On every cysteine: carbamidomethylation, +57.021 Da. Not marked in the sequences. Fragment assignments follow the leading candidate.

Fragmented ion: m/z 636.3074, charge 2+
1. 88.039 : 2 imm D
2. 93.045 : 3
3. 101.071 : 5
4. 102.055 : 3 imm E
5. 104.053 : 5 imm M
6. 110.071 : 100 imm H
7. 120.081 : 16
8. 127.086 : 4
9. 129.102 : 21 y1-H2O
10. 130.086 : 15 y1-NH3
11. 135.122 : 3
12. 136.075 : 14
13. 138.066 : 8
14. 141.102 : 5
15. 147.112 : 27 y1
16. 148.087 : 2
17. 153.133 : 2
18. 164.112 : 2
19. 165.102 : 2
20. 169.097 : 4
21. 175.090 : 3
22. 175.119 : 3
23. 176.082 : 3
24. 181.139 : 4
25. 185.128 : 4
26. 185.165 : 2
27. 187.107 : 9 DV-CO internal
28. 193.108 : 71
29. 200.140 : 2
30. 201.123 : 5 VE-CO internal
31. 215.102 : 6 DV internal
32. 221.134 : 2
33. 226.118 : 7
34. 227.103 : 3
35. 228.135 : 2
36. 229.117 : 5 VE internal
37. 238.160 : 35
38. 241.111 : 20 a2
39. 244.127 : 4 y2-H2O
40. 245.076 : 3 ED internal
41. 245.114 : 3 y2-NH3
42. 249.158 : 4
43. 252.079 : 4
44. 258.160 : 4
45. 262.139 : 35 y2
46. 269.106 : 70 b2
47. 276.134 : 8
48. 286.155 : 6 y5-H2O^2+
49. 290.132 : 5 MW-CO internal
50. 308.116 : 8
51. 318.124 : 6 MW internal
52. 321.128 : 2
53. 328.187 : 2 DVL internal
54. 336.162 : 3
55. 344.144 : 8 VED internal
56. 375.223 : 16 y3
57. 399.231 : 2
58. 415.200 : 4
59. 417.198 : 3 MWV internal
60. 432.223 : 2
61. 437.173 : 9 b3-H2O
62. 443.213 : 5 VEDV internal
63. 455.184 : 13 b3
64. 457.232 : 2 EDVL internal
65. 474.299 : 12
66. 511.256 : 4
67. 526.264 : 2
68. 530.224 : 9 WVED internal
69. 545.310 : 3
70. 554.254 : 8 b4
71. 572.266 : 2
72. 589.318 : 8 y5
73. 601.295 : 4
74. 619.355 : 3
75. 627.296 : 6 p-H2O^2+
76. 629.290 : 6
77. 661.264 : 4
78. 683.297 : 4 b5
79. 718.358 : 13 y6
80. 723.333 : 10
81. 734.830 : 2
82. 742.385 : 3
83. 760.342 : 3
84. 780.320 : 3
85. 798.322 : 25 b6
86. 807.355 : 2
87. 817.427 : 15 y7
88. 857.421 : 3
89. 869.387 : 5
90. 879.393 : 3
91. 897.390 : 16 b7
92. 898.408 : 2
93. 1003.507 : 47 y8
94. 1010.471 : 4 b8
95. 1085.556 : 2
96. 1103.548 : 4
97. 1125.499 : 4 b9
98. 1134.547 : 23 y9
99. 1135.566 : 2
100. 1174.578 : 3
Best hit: HMWVEDVLDK [0.99]
Modified residues: none
Elemental formula: C57H86N14O17S
Monoisotopic mass: 1270.6016 Da
Precursor mass error: -1.1 ppm
Bonds covered: 9 of 9
From protein: Prenylcysteine oxidase 1 (PCYOX1, Q9UHG3)
Position in protein: 153-162
Organism: Homo sapiens
Observed mass: 1270.600 Da
Order taken from the database: none

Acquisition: Sample organism: Homo sapiens. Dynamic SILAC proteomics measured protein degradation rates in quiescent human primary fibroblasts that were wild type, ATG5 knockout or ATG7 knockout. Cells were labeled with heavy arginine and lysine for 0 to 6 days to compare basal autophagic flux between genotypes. Sample conditions: strain: HCA2-hTert; material: primary fibroblasts; genotype: ATG7 knockout; treatment: heavy SILAC labeling (13C6 Arg, 13C6 Lys); time: 2 days of labeling; medium: SILAC MEM with 15% dialyzed FBS; setting: confluent quiescent culture. Fragmentation: HCD.